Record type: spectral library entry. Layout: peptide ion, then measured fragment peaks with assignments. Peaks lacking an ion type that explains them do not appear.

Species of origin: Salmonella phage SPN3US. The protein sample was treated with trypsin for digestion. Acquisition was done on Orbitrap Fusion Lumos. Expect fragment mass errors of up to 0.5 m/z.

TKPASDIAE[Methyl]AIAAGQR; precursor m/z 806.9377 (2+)
175.02 100 y(1)
213.18 45 b(2)-NH3
485.26 36 b(5)
502.13 39 y(5)
615.26 35 y(6)
686.30 42 y(7)
692.38 41 y(14)++
797.69 42 precursor-H2O++
829.46 43 y(8)
900.46 76 y(9)
Match confidence: 90%

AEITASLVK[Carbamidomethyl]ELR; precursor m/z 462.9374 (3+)
173.16 100 a(2)
175.14 34 y(1)
201.18 75 b(2)
288.24 40 y(2)
417.24 23 y(3)
451.35 56 y(7)++
486.74 34 y(8)++
537.41 55 y(9)++
594.00 20 y(10)++
602.32 45 y(4)
701.37 54 y(5)
814.45 25 y(6)
901.48 47 y(7)
972.54 36 y(8)
Match confidence: 90%